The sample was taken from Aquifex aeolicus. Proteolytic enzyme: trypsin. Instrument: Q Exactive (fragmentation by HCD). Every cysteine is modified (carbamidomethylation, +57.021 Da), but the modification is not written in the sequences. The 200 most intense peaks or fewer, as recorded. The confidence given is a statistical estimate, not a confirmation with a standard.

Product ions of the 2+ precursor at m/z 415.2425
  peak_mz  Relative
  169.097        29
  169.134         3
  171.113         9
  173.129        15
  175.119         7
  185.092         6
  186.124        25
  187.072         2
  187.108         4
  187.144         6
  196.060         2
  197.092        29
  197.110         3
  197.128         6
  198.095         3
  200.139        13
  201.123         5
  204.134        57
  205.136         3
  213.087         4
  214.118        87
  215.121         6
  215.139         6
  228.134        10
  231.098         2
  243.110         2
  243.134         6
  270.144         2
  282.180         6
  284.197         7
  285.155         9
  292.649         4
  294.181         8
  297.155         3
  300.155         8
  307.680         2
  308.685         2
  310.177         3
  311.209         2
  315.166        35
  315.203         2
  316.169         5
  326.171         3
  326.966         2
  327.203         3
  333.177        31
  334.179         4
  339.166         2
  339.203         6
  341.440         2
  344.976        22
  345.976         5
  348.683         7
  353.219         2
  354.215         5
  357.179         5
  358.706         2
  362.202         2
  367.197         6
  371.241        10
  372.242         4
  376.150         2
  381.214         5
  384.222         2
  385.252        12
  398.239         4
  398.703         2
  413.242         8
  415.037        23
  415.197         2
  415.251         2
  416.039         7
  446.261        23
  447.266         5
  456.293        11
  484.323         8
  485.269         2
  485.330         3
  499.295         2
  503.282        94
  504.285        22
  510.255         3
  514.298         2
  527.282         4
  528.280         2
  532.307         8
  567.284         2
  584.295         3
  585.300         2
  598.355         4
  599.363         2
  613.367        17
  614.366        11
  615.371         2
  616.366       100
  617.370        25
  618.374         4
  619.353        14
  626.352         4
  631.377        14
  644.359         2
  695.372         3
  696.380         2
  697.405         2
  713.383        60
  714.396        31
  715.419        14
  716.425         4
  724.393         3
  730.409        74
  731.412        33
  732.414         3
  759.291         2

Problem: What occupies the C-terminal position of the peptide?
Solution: Residue: lysine (K).

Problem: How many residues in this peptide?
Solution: A total of 8 residues.

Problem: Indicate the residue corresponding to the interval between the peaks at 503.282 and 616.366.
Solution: A residue mass of 113.084, that of leucine or isoleucine (L/I), matches the observed gap of 113.084.

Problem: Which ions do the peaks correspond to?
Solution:
y2 +GK 204.134
y3 +E 333.177
y4 +L 446.261
y5 +G 503.282
y6 +L 616.366
y6 2+ 308.685
y7 +N 730.409
b2 +VN 214.118
b3 +L 327.203
b4 +G 384.222
b6 +LE 626.352
y2-NH3 187.108
y3-H2O 315.166
y5-H2O 485.269
y6-H2O 598.355
y7-NH3 713.383
b2-NH3 197.092
b3-NH3 310.177
b4-NH3 367.197
a2 186.124
internal LG 171.113
internal EG 187.072
internal NL-CO 200.139
internal LE-CO 215.139
internal NL 228.134
internal LE 243.134
internal LGL 284.197
internal NLG 285.155
internal GLE 300.155
internal GLEG 357.179
internal NLGL 398.239
internal LGLE 413.242
b2-NH3 iso1 198.095
y2 iso1 205.136
b2 iso1 215.121
y3-H2O iso1 316.169
y3 iso1 334.179
y4 iso1 447.266
y5 iso1 504.285
y6-H2O iso1 599.363
y6 iso1 617.370
y6 iso2 618.374
y7 iso1 731.412
y7 iso2 732.414

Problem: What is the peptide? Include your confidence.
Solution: VNLGLEGK (confidence 99%)

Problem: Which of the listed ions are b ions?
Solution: b2, b3, b4 and b6.

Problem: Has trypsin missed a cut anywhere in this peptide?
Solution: No.